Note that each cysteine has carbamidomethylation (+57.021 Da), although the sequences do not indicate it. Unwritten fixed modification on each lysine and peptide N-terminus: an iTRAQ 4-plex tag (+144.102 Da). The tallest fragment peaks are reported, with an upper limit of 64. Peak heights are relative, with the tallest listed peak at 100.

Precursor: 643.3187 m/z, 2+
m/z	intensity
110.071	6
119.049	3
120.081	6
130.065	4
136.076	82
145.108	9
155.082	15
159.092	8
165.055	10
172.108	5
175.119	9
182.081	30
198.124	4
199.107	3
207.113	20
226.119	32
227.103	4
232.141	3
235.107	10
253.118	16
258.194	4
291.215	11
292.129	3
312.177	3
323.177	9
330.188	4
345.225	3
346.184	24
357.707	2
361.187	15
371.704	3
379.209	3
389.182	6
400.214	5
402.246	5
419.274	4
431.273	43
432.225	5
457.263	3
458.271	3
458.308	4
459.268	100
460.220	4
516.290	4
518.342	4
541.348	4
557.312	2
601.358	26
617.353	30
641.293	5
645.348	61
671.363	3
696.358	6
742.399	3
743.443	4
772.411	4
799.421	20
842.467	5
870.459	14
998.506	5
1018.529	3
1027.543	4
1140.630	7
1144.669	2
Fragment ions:
mz,ion
182.081,y1 +Y
253.118,y2 +A
641.293,y6
232.141,b1 +S
346.184,b2 +N
459.268,b3 +L
645.348,b4 +W
742.399,b5 +P
799.421,b6 +G
870.459,b7 +A
235.107,y2-H2O
431.273,a3
617.353,a4
842.467,a7
155.082,int. PG
226.119,int. PGA
292.129,int. GAY
389.182,int. PGAY
460.220,int. PGAYA
136.076,immonium Y
159.092,immonium W
145.108,cleaved tag
Possible sequences:
- SNLWPGAYAY (99%)
Modified residues: only the fixed ones
Formula: C59[13C]3H84N13[15N]O16
Precursor mass error: -2.5 ppm
Matched intensity: 69%
Bonds covered: 9 of 9
Order not shown by the fragments: none

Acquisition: The biological source of the sample is Mus musculus. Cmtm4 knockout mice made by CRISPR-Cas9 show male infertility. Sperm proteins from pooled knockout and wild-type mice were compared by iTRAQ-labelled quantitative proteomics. Recorded for this sample: material: sperm; itraq mix: Cmtm4 knockout and wild type. The proteins had been digested by trypsin. Acquisition was done on Q Exactive.